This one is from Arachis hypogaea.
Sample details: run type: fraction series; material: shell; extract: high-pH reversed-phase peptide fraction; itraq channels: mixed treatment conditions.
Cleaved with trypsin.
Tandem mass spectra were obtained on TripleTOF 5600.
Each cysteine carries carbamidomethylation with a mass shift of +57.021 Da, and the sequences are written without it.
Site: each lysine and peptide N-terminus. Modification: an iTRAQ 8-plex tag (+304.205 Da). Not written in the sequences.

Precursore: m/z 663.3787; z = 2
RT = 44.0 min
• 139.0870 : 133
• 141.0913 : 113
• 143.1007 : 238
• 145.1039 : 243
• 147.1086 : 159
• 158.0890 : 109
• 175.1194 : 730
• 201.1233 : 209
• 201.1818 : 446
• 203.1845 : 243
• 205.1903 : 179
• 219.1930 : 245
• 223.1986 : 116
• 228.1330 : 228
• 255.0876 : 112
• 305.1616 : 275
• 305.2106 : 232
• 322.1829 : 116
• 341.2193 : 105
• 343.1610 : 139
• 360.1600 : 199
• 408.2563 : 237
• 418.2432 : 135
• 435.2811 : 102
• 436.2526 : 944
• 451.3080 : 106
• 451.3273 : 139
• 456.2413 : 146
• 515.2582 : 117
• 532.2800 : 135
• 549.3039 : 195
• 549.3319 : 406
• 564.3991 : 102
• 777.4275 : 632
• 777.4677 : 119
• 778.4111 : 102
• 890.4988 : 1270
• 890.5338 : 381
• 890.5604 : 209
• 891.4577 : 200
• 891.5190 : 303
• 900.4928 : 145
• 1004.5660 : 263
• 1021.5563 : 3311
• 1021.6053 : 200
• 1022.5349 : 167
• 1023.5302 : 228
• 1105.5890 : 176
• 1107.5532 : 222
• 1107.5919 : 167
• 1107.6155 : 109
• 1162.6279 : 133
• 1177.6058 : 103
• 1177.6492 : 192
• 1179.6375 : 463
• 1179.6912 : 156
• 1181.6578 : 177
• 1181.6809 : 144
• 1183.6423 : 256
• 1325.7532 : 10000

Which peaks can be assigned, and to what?
y1-NH3+ = 158.0890, y1+ = 175.1194, y2-NH3+ = 305.1616, tag ion = 305.2106, y2+ = 322.1829, a1+ = 408.2563, y3-NH3+ = 418.2432, b1+ = 436.2526, y4-NH3+ = 532.2800, y4+ = 549.3039, b2+ = 549.3319, y6+ = 777.4275, y7+ = 890.4988, b6+ = 1004.5660

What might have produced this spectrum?
* MLDINLFR - confident, 98%

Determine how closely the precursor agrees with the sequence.
Using the theoretical m/z of 663.3813, one obtains an error of -3.9 ppm.

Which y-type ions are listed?
y1, y2, y4, y6 and y7.